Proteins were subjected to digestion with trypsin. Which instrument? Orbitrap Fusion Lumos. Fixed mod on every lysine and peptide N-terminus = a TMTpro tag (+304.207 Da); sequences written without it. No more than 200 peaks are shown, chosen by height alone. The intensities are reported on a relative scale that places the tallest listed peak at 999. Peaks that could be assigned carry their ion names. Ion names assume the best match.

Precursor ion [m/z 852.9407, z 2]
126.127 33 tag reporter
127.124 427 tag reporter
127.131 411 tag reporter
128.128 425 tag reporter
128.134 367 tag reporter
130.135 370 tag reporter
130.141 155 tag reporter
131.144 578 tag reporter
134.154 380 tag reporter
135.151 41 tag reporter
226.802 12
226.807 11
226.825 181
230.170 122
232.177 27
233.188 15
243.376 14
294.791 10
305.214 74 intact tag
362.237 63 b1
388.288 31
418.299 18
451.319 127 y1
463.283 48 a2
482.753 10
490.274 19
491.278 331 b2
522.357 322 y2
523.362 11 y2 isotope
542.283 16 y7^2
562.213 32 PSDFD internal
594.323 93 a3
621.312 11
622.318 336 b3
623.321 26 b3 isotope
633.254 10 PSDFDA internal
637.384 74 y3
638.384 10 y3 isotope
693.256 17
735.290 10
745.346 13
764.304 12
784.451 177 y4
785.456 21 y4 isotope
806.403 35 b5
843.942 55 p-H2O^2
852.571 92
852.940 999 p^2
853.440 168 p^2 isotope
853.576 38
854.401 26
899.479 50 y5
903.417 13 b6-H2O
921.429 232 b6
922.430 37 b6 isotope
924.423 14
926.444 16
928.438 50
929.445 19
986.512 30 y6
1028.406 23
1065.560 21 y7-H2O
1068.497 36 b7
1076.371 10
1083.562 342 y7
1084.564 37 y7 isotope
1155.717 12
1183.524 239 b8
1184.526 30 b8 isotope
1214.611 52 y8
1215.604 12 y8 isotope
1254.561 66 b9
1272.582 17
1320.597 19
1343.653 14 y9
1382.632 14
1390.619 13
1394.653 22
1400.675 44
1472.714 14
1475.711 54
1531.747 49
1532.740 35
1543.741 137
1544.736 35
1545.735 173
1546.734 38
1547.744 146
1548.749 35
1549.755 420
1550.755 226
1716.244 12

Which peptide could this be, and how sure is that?
1. GEMPSDFDAK [99%]

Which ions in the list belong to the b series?
b1, b2, b3, b5, b6, b7, b8 and b9.